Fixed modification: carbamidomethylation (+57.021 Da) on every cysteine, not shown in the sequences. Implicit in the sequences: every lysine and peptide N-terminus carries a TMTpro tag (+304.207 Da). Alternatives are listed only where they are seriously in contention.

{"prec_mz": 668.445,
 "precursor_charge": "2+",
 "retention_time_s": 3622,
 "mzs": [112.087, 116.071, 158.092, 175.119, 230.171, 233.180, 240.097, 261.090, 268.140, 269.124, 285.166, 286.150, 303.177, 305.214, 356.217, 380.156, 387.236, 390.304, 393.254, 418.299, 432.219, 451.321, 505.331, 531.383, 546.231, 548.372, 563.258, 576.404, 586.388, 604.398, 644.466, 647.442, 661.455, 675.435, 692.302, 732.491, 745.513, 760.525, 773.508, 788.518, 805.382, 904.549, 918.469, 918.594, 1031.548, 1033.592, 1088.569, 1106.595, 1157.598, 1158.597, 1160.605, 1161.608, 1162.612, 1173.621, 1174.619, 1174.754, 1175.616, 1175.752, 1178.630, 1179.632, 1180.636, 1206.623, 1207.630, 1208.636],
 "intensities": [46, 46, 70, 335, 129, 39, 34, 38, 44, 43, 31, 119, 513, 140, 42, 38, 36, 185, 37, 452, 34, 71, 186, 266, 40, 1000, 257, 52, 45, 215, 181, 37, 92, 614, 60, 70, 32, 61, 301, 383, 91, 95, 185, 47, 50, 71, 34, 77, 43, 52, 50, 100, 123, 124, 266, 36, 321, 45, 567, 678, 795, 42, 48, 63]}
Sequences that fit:
1. LSVAIPK (prob. 0.99)
Mods: only the fixed ones | Monoisotopic mass: 1334.8783 Da | Cleavages seen: 6 of 6 | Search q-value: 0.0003 | Source protein: tRNA selenocysteine 1-associated protein 1 (TRNAU1AP, Q9NX07) | Position in protein: 170-176 | Protein's organism: Homo sapiens
Ions assigned: 305.214 -> intact tag, 390.304 -> a1, 418.299 -> b1, 451.321 -> y1, 505.331 -> b2, 548.372 -> y2, 576.404 -> a3, 586.388 -> b3-H2O, 604.398 -> b3, 647.442 -> a4, 661.455 -> y3, 675.435 -> b4, 732.491 -> y4, 760.525 -> a5, 788.518 -> b5, 918.594 -> y6
Likely interfering peptide: LLIEMEQR, charge 2, m/z 668.39; its peaks: 175.119 -> y1, 303.177 -> y2, 432.219 -> y3, 531.383 -> b2, 563.258 -> y4, 644.466 -> b3, 692.302 -> y5, 773.508 -> b4, 805.382 -> y6, 904.549 -> b5, 918.469 -> y7, 1033.592 -> b6

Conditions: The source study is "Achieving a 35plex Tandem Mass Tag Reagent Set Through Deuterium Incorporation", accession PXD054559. The material is from Homo sapiens. Recorded for this sample: material: cells. The digestion used trypsin. Peptide fragmentation: HCD.